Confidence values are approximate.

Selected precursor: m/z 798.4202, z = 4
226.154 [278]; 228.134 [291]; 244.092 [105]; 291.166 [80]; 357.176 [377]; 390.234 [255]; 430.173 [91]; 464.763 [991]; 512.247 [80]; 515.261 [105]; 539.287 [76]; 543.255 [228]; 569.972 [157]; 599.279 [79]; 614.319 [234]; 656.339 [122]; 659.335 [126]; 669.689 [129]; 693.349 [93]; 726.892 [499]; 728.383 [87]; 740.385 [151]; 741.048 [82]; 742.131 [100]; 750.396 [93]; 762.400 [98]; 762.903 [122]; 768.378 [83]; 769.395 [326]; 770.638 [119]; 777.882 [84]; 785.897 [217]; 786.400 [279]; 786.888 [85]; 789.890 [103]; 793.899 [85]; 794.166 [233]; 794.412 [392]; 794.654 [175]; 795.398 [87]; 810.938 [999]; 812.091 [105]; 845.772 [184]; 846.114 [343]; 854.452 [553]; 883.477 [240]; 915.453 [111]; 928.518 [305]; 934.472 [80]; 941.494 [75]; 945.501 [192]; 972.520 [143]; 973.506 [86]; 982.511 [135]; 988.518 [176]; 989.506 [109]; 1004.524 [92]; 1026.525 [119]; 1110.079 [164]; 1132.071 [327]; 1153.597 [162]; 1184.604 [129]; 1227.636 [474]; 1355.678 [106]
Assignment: INEWLTKSPDGNKSPAPKPSDLRPGDVSGK, very strong
Calculated mass: 3189.6418 Da
Precursor error: +3.1 ppm
Bonds covered: 17 of 29
Protein's organism: Mus musculus
Order not shown by the fragments: P9-D10, G11-K13, P15-A16, P17-K18, P19-D21, L22-R23, P24-D26, S28-K30
Peak labels:
- int(PK), 226.154
- b2, 228.134
- int(NE), 244.092
- y3, 291.166
- b3, 357.176
- y4, 390.234
- int(NEW), 430.173
- y9++, 464.763
- int(PDGNK), 512.247
- a4, 515.261
- b4, 543.255
- y17+++, 569.972
- int(PDGNKS), 599.279
- y12++, 614.319
- b5, 656.339
- y7, 659.335
- y20+++, 669.689
- y14++, 726.892
- y22+++, 740.385
- y23+++, 769.395
- b14++, 785.897
- b14++ M+1, 786.400
- precursor-NH3++++, 794.166
- precursor-NH3++++ M+1, 794.412
- y16++, 810.938
- y24+++, 812.091
- y25+++, 845.772
- y25+++ M+1, 846.114
- y17++, 854.452
- y26+++, 883.477
- y9, 928.518
- b26+++, 934.472
- y27+++, 945.501
- b8, 972.520
- b18-H2O++, 973.506
- b18++, 982.511
- y28+++, 988.518
- y29+++, 1026.525
- y22++, 1110.079
- b21++, 1132.071
- y23++, 1153.597
- b10, 1184.604
- y12, 1227.636

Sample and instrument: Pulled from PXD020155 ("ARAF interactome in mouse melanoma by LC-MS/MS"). The sample originates from Mus musculus. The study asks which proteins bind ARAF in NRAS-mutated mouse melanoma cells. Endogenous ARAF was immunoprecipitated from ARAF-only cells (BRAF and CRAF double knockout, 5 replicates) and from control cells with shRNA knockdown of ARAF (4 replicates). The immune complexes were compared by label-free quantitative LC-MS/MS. Recorded for this sample: strain: NRAS-mutated mouse melanoma cells; material: cultured melanoma cells; medium: HAM F-12 with 10% fetal bovine serum; extract: anti-ARAF immunoprecipitation, on-bead tryptic digest. Digestion: trypsin. Mass spectrometer Q Exactive HF-X, fragmentation HCD.